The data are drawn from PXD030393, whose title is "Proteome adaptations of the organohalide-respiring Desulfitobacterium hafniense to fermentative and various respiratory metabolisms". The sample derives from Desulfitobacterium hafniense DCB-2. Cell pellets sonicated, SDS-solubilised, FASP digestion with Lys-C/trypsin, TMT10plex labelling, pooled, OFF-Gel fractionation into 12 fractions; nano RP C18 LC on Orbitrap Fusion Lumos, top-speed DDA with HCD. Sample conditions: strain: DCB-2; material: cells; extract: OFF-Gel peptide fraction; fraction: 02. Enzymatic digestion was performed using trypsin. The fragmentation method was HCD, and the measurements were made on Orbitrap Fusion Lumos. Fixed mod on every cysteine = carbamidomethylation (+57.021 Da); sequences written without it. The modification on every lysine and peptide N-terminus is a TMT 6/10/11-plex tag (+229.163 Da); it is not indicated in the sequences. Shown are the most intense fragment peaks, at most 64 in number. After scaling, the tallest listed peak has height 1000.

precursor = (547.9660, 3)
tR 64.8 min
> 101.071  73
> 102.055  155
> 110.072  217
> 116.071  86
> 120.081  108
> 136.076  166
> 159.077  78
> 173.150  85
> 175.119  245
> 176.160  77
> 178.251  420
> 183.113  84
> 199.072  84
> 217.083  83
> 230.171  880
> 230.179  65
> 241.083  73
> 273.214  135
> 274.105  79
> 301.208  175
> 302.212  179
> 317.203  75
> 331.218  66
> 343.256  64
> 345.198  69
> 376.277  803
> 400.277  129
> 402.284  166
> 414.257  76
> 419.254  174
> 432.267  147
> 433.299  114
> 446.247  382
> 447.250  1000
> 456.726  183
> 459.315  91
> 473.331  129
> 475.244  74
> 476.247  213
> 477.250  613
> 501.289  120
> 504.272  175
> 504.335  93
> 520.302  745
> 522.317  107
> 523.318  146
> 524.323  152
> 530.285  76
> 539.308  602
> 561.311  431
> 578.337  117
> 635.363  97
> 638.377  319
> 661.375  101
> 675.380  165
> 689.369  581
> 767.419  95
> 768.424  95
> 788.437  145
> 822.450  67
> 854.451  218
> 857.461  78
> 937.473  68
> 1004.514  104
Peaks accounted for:
376.277	y1
539.308	y2
638.377	y3
767.419	y4
854.451	y5
331.218	b1
432.267	b2
561.311	b3
689.369	b4
788.437	b5
1004.514	b7
414.257	b2-H2O
857.461	b6-H2O
661.375	a4
101.071	Imm-Q
102.055	Imm-E
230.171	whole tag
768.424	y4 isotope
Possible sequences:
  TTEQVSEVM(diox)K (90%)
Modified residues: dioxidation on M9
Calculated monoisotopic mass: 1640.8697 Da
Explained intensity: 38%
Backbone bonds with an ion: 9 of 9
Species: Desulfitobacterium hafniense
Neutral mass: 1640.876 Da
Stretches of unproven order: none